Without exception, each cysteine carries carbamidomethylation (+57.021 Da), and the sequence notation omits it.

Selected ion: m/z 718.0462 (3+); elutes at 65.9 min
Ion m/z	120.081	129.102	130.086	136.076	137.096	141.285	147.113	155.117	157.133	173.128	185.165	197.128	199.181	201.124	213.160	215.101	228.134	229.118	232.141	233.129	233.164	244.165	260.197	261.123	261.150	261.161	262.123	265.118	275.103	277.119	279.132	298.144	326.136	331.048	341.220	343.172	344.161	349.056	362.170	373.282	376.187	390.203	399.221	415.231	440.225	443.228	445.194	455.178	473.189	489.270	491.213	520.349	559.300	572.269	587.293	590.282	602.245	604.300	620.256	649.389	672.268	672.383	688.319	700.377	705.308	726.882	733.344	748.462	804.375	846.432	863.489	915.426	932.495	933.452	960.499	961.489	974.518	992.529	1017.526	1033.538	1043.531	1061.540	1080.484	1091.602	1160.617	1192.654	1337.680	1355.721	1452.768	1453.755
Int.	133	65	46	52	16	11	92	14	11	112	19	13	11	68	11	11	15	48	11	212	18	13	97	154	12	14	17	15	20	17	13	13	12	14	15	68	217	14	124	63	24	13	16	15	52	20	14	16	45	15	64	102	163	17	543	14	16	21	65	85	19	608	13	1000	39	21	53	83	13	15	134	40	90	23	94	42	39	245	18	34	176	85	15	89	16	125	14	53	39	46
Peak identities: y1+ +K 147.113, y2+ +I 260.197, y3+ +I 373.282, y4+ +F 520.349, y5+ +E 649.389, y6+ +V 748.462, y7+ +D 863.489, y8+ +E 992.529, y9+ +V 1091.602, y10+ +T 1192.654, y11+ +Y 1355.721, y12+ +P 1452.768, y12++ 726.882, b3+ +RGE 343.172, b4+ +P 440.225, b5+ +F 587.293, b6+ +I 700.377, b7++ +P 399.221, b8+ +Y 960.499, b9+ +T 1061.540, b10+ +V 1160.617, y1-H2O+ 129.102, y1-NH3+ 130.086, y8-H2O+ 974.518, y16-NH3++ 961.489, b9-H2O+ 1043.531, a5+ 559.300, a6+ 672.383, a8+ 932.495, int TV-CO 173.128, int TV 201.124, int DV 215.101, int VE 229.118, int PY-CO 233.129, int FI-CO 233.164, int PY 261.123, int FI 261.161, int YT 265.118, int EF 277.119, int PYT-H2O 344.161, int PYT 362.170, int VEF 376.187, int EFI 390.203, int TVED 445.194, int EDVE 473.189, int VEFI 489.270, int DVEF 491.213, int PYTVE 590.282, int PYTVED 705.308, F immonium 120.081, Y immonium 136.076
Proposed sequence: RGEPFIPYTVEDVEFIIK - confident
Molecular formula: C102H154N22O29 | Theoretical neutral mass: 2151.1252 Da | Mass error: -3.9 ppm | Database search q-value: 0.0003 | Neutral mass: 2151.117 Da | Order not shown by the fragments: R1-E3

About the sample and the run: Enzymatic digestion was performed using trypsin. Note that the data were acquired on Q Exactive Plus with HCD fragmentation.